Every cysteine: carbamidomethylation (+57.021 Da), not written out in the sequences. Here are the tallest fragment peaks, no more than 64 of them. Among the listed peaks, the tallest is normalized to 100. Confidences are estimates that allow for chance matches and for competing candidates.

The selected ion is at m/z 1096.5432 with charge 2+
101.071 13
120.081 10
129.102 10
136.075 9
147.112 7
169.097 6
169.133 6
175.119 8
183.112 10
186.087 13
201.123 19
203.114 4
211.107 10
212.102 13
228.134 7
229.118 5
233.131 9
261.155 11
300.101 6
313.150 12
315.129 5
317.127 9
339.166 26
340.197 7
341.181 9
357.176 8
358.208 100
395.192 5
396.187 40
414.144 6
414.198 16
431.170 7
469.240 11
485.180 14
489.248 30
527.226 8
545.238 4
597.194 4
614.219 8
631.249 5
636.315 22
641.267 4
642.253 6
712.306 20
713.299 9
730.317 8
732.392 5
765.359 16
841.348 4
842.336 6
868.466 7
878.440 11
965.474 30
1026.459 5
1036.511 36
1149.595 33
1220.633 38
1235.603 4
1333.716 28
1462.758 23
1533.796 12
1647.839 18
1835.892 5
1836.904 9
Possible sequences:
1. EVQGMNAELALASLEFMPNK (confidence 99%)
Modifications: none; Elemental formula: C95H154N24O31S2; Theoretical neutral mass: 2191.0653 Da; Precursor mass error: +3.0 ppm; Explained intensity: 83%; Bonds covered: 18 of 19; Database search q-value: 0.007; Measured neutral mass: 2191.072 Da; Order not fixed by the main ion series: E1-V2
Explained peaks: y1 at 147.112, y2 at 261.155, y3 at 358.208, y4 at 489.248, y5 at 636.315, y6 at 765.359, y7 at 878.440, y8 at 965.474, y9 at 1036.511, y10 at 1149.595, y11 at 1220.633, y12 at 1333.716, y13 at 1462.758, y14 at 1533.796, y15 at 1647.839, y17 at 1835.892, b2 at 229.118, b3 at 357.176, b4 at 414.198, b5 at 545.238, b7 at 730.317, y1-18 at 129.102, y3-18 at 340.197, y3-17 at 341.181, b2-18 at 211.107, b3-18 at 339.166, b4-18 at 396.187, b5-18 at 527.226, b6-18 at 641.267, b6-17 at 642.253, b7-18 at 712.306, b8-18 at 841.348, b8-17 at 842.336, b10-17 at 1026.459, a2 at 201.123, QG internal at 186.087, PN internal at 212.102, VQ internal at 228.134, NAE internal at 315.129, QGM internal at 317.127, QGMN internal at 431.170, imm(Q) at 101.071, imm(F) at 120.081, y17 M+1 at 1836.904

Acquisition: Sample details: organism: microbial mat metagenome (Epsilon- and Gammaproteobacteria); material: filamentous microbial biofilm; setting: shallow-water marine gas vent, about 3 m depth; extract: total protein, Laemmli buffer and urea, in-gel trypsin digest; method: label-free nanoLC-MS/MS, C18, Q Exactive HF, data-dependent acquisition. The proteins underwent trypsin digestion.